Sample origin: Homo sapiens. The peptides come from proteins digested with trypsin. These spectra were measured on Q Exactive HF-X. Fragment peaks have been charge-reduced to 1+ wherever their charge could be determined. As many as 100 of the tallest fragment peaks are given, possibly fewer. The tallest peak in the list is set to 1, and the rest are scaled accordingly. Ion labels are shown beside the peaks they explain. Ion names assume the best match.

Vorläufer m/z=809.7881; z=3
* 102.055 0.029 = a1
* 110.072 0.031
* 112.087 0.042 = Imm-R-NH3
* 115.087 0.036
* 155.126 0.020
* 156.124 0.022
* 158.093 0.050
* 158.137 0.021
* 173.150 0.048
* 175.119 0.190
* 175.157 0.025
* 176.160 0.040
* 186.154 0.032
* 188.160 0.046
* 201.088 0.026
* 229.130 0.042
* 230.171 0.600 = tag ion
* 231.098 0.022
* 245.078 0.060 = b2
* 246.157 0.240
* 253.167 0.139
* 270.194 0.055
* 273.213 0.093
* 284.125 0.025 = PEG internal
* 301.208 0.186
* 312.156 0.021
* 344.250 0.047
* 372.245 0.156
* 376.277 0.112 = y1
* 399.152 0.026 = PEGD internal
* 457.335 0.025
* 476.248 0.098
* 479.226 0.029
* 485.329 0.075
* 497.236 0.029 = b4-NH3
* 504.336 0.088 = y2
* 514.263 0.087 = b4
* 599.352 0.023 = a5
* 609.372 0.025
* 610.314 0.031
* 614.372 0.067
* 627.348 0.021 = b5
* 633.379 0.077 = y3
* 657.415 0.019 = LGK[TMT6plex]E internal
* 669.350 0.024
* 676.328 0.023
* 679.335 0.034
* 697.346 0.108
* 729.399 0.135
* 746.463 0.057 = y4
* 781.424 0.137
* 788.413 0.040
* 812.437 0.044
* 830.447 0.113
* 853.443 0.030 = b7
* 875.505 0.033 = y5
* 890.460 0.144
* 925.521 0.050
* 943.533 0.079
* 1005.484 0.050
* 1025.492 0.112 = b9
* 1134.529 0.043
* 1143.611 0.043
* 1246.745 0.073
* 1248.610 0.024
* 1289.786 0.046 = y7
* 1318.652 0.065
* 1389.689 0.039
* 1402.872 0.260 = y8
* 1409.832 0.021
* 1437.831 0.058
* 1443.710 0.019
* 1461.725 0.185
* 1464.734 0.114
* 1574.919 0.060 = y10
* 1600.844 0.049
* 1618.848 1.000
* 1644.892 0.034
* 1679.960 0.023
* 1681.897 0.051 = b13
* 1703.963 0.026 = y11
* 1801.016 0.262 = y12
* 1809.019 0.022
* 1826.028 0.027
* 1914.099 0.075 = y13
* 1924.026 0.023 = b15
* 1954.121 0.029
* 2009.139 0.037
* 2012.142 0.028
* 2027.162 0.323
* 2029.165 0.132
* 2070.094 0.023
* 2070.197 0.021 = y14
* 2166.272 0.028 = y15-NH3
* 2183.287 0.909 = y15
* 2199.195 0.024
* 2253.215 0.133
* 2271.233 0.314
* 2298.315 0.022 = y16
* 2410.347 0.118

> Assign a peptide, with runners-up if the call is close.
* EDLRLPEGDLGK[TMT6plex]EIEQK[TMT6plex], probability 0.99